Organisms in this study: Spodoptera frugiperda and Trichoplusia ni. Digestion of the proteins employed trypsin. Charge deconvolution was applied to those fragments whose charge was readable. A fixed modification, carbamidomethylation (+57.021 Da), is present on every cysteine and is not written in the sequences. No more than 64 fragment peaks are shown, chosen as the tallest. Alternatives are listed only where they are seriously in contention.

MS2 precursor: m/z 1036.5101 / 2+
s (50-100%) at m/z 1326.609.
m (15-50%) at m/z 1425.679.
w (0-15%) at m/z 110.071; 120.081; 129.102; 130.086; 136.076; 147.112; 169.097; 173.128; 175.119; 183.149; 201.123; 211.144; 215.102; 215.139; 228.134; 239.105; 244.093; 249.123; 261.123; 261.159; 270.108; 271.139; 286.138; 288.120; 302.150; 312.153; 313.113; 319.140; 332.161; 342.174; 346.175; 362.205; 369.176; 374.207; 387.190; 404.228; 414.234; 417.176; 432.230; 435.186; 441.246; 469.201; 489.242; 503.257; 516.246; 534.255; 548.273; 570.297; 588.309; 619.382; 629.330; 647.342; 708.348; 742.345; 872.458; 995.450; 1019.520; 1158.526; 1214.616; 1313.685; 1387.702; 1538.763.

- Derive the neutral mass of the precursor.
  Applying (m/z − 1.00728) × 2 yields 2071.006 Da.

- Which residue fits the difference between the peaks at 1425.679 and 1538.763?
  A gap of 113.084 fits leucine or isoleucine (L/I), residue mass 113.084.

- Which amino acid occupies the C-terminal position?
  Arginine, symbol R.

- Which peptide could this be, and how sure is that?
  VDATFIVPAYSAEFEAWR
Estimated probability: 99%
Alternative assignments: n/a

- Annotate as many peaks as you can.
  120.081 imm. F
136.076 imm. Y
169.097 internal PA
175.119 y1
215.102 b2
249.123 internal TF
261.159 internal FI
270.108 internal DAT-H2O
286.138 b3
288.120 internal DAT
332.161 internal PAY
362.205 internal TFI
369.176 b4-H2O
387.190 b4
432.230 y3
435.186 internal DATF
516.246 b5-H2O
534.255 b5
629.330 b6-H2O
647.342 b6
708.348 y5
995.450 y8
1158.526 y9
1326.609 y11
1425.679 y12
1538.763 y13

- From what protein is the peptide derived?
  BSD domain-containing protein 1-A isoform X1 (LOC118277204, A0A9R0DFT4, Spodoptera frugiperda), residues 138 to 155 (not unique: other genes encoding it, 1).